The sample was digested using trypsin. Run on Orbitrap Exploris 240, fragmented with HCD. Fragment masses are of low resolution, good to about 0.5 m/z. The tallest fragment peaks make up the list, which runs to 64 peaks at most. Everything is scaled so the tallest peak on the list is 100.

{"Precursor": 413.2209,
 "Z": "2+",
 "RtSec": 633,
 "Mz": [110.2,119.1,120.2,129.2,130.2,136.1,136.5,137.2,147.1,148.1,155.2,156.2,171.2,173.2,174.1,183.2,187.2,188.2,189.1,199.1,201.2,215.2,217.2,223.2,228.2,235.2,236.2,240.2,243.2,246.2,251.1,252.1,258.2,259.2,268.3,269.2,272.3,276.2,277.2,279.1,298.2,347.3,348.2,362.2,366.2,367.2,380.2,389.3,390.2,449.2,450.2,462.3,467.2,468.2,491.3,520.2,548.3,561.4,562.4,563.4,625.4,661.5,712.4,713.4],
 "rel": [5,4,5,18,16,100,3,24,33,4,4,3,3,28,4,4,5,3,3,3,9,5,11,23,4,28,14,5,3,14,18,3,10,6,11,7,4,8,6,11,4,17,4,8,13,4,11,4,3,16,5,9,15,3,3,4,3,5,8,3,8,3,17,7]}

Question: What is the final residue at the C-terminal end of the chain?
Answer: That is lysine (K).

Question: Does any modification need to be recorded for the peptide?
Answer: No, there is none to report.

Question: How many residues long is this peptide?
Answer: The peptide has 7 residues.

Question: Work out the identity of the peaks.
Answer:
129.2,y1-H2O
136.1,immonium Y
147.1,y1
173.2,a2
183.2,b2-H2O
201.2,b2
228.2,y2-H2O
246.2,y2
347.3,y3
462.3,y4
562.4,b5-H2O
563.4,b5-H2O iso1
625.4,y5
712.4,y6
713.4,y6 iso1

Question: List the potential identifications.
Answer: ISYDTVK (99%)

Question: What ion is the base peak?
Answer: You are looking at immonium Y at m/z 136.1, which corresponds to the immonium ion of tyrosine.

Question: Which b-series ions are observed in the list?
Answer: b2.